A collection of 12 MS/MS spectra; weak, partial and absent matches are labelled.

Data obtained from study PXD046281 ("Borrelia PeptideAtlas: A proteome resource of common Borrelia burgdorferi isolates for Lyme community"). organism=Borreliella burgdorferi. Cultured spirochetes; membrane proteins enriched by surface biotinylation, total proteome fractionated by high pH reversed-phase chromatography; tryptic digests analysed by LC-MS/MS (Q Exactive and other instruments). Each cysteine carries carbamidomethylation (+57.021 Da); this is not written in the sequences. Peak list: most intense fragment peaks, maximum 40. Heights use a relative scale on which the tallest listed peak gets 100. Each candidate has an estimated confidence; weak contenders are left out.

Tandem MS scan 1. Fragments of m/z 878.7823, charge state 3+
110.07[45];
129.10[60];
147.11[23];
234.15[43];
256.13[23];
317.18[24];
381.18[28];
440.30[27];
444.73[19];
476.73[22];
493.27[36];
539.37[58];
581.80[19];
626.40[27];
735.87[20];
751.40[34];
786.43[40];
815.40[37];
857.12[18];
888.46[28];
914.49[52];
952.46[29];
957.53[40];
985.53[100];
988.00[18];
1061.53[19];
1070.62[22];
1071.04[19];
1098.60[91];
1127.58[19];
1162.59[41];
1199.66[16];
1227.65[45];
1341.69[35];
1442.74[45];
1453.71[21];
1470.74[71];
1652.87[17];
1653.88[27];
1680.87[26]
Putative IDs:
  RGLIVSCQALENEPLHSSFIM(ox)SK via the M+2 peak (99%)
Marked peaks: 110.07 immonium H; 129.10 y1-H2O; 147.11 y1; 234.15 y2; 317.18 y3-CH4SO; 381.18 y3; 440.30 b4; 444.73 y8-CH4SO++; 476.73 y8++; 493.27 b9++; 539.37 b5; 581.80 y10++; 626.40 b6; 735.87 b13++; 751.40 y7-CH4SO; 786.43 b7; 815.40 y7; 888.46 y8-CH4SO; 914.49 b8; 952.46 y8; 957.53 a9; 985.53 b9; 1070.62 a10; 1098.60 b10; 1162.59 y10; 1199.66 a11; 1227.65 b11; 1341.69 b12; 1442.74 a13; 1453.71 b13-NH3; 1470.74 b13; 1652.87 a15; 1653.88 a15 isotope; 1680.87 b15

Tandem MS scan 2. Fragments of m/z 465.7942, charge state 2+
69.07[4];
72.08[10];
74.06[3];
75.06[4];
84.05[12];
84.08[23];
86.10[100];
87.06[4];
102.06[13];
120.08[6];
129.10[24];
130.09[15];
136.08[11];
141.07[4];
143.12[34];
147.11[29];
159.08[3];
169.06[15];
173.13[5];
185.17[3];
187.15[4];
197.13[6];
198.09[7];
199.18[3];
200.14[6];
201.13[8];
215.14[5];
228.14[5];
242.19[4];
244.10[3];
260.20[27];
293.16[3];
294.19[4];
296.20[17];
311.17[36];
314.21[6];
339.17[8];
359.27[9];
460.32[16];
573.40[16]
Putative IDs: no reliable match

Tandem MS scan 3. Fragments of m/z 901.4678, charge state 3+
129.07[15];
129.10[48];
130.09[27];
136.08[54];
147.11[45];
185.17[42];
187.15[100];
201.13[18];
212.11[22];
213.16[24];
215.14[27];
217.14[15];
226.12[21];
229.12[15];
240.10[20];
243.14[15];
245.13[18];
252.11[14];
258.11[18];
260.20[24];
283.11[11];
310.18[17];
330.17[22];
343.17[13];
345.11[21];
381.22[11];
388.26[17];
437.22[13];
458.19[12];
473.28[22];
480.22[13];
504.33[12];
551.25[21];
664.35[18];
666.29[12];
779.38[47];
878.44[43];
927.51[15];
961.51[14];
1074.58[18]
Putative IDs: unassigned

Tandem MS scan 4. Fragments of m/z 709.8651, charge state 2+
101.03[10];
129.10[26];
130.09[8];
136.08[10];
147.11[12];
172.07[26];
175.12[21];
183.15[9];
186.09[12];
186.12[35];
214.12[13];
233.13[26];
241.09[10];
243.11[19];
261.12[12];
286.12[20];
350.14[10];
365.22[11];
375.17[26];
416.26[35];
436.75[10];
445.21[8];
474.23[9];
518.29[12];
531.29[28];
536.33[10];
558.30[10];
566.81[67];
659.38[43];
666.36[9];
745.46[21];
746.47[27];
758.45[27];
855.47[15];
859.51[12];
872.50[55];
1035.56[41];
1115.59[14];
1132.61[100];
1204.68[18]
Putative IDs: unassigned

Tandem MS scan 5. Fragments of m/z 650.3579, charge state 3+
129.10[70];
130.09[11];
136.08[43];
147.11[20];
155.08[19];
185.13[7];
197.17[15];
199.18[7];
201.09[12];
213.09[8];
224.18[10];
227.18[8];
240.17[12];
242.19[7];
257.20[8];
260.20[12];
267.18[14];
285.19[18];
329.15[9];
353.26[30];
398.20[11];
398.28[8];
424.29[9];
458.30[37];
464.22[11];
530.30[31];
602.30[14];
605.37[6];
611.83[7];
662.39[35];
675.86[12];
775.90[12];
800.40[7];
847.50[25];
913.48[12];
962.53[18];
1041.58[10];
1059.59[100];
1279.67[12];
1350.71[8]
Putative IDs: unidentified

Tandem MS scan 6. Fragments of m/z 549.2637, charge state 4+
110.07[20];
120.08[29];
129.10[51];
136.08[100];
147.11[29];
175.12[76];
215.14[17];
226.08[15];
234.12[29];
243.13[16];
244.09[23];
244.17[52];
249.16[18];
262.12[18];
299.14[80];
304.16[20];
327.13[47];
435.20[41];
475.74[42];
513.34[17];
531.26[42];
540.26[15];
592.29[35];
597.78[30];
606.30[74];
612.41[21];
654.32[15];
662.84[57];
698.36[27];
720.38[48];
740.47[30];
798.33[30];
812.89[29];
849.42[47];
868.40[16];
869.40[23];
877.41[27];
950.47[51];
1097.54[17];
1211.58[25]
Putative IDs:
  YYIENDALNFTEKECKR via the M+1 peak (99%)
Marked peaks: 120.08 immonium F; 136.08 immonium Y; 175.12 y1; 215.14 int. IE-CO; 226.08 int. EN-H2O; 234.12 int. NF-CO; 243.13 int. IE; 244.09 int. EN; 262.12 int. NF; 299.14 a2; 327.13 b2; 475.74 y7++; 540.26 y8-H2O++; 592.29 y4; 597.78 y9-NH3++; 606.30 y9++; 654.32 y10-NH3++; 662.84 y10++; 698.36 y11++; 720.38 y5; 798.33 b6; 812.89 y13++; 849.42 y6; 868.40 y14-H2O++; 877.41 y14++; 950.47 y7; 1097.54 y8; 1211.58 y9

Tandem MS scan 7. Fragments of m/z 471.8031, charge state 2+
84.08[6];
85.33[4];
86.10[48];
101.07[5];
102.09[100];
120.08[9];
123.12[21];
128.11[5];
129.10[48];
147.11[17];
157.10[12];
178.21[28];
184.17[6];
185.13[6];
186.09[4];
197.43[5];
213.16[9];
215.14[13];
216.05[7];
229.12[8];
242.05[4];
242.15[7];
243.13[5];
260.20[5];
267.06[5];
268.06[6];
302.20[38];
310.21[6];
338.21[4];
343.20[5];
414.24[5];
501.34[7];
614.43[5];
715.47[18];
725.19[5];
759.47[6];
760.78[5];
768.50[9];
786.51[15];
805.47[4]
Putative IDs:
  (ac)-LATLQLIK via the M+1 peak (90%)
Marked peaks: 84.08 immonium K-NH3; 86.10 immonium L/I; 101.07 immonium Q; 128.11 a1; 129.10 y1-H2O; 147.11 y1; 260.20 y2; 343.20 int. TLQ; 414.24 int. ATLQ; 501.34 y4; 614.43 y5; 715.47 y6; 768.50 y7-H2O; 786.51 y7

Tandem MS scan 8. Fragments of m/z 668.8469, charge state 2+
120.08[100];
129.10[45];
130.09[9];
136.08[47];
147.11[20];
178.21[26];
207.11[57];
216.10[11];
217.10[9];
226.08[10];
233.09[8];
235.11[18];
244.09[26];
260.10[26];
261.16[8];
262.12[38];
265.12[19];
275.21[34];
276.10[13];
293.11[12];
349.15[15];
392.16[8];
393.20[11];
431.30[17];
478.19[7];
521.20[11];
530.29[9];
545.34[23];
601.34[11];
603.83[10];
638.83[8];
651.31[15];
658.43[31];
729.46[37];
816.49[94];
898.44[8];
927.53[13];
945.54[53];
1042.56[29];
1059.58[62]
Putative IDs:
  (ac)-SFNESALNGVKK via the M+1 peak (90%)
Marked peaks: 120.08 immonium F; 129.10 y1-H2O; 130.09 y1-NH3; 147.11 y1; 216.10 int. NE-CO; 226.08 int. NE-H2O; 244.09 int. NE; 262.12 int. FN; 275.21 y2; 431.30 y4; 478.19 int. FNES; 530.29 y10++; 545.34 y5; 603.83 y11++; 658.43 y6; 729.46 y7; 816.49 y8; 927.53 y9-H2O; 945.54 y9; 1042.56 y10-NH3; 1059.58 y10

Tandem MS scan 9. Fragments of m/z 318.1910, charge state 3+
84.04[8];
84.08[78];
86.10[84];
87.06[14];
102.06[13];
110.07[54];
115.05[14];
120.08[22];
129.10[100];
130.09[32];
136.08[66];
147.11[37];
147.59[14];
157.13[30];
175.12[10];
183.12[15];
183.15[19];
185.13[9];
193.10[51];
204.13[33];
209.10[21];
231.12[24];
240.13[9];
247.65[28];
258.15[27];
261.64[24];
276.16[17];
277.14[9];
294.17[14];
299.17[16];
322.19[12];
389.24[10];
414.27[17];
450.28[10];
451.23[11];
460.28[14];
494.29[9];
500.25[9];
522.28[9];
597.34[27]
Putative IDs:
  (ac)-ALKHAIEK via the M+1 peak (90%)
Marked peaks: 84.04 immonium E-H2O; 84.08 immonium K-NH3; 86.10 immonium L/I; 102.06 immonium E; 110.07 immonium H; 129.10 y1-H2O; 130.09 y1-NH3; 147.11 y1; 258.15 y2-H2O; 276.16 y2; 299.17 y5++; 322.19 int. HAI; 389.24 y3; 450.28 int. LKHA; 451.23 int. HAIE; 460.28 y4; 597.34 y5

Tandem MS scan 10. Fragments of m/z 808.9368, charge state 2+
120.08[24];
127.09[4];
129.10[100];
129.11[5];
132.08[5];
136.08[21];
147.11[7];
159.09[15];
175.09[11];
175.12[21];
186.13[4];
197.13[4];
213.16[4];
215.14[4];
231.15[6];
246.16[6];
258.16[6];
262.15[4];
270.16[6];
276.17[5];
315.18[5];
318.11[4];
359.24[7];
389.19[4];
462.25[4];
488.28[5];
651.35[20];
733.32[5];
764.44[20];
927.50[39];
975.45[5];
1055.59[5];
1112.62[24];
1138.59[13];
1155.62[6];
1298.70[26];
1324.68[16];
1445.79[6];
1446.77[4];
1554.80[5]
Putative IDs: unknown

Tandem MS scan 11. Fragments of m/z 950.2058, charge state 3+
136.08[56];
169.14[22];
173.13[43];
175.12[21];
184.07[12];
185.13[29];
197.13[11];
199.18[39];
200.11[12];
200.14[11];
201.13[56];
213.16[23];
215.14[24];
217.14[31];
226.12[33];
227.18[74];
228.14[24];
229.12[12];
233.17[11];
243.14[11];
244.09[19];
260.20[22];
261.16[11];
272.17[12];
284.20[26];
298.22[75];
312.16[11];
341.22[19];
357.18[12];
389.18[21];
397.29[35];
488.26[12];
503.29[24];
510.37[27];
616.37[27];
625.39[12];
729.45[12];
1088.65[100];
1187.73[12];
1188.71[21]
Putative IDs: unidentified

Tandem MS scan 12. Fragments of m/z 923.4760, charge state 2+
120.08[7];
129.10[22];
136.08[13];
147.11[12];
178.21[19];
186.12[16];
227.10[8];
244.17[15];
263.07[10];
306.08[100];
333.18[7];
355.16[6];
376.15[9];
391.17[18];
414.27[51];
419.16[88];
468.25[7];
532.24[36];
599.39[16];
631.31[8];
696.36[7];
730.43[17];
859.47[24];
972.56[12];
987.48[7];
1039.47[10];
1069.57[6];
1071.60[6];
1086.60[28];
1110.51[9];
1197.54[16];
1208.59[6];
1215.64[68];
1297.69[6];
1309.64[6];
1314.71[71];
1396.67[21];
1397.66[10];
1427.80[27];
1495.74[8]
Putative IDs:
  (ac)-DM(ox)LLVENIEMGKPGLK via the M+1 peak (90%)
Marked peaks: 129.10 y1-H2O; 147.11 y1; 186.12 int. GK; 414.27 y4; 599.39 y6; 730.43 y7; 859.47 y8; 972.56 y9; 1069.57 y10-NH3; 1086.60 y10; 1215.64 y11; 1297.69 y12-NH3; 1314.71 y12; 1427.80 y13